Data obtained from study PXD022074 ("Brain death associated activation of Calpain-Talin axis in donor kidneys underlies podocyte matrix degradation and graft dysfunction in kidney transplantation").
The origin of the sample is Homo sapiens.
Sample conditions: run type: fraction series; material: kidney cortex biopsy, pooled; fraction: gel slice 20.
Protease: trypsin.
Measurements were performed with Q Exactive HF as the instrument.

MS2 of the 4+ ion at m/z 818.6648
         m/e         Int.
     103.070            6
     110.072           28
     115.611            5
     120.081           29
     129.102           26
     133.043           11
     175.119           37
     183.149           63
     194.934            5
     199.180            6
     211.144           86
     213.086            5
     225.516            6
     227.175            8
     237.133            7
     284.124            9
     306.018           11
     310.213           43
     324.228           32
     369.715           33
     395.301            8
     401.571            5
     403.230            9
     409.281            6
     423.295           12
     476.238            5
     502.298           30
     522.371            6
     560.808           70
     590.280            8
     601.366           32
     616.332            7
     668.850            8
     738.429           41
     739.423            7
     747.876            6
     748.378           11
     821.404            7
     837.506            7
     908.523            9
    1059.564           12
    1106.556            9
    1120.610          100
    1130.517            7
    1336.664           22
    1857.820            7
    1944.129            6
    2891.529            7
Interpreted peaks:
* 1120.610 = y10
* 211.144 = b2
* 560.808 = y10²⁺
* 183.149 = a2
* 310.213 = int(PLV)
* 738.429 = y6
* 175.119 = y1
* 369.715 = y6²⁺
* 601.366 = y5
* 324.228 = b3
* 502.298 = y4
* 120.081 = imm F
* 110.072 = imm H
* 1336.664 = y12
* 423.295 = b4
* 133.043 = imm C(cam)
* 748.378 = y14²⁺+i
* 403.230 = y3
* 908.523 = y8
* 284.124 = int(PDA)
* 395.301 = a4
* 668.850 = y12²⁺
* 1130.517 = y21²⁺
* 616.332 = y11-H2O²⁺
* 821.404 = y15²⁺
* 237.133 = int(VH)
* 837.506 = y7
* 522.371 = b5
* 409.281 = int(PLVV)
* 747.876 = y14²⁺
* 213.086 = int(PD)
Leading candidate: LPLVVEDFVKDSGAC(cam)FSASEPDAVHVVLDR (confidence 99%)
Matched intensity: 85%
Bonds covered: 16 of 29
From protein: Glutamine amidotransferase-like class 1 domain-containing protein 1 (GATD1, Q8NB37)
Protein positions: 165-194
Protein's organism: Homo sapiens